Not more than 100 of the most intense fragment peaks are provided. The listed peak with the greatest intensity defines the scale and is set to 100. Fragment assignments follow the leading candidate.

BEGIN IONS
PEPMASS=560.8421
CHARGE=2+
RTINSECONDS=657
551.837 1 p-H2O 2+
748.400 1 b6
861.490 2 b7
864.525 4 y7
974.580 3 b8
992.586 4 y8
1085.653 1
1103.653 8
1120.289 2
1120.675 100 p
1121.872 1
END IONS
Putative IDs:
1) KQFESKIIK - 55%
2) KQNITYLLK - 35%
More than one peptide fits the precursor and some of the fragments.

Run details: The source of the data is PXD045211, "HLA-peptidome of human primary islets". Sample from Homo sapiens. Conditions of this sample: material: pancreatic islets; clinical group: non-diabetic donor; treatment: none (untreated); extract: HLA class I-bound peptides (W6/32 immunoprecipitation). No protease step here; the peptides were measured undigested. The spectra were recorded on timsTOF SCP.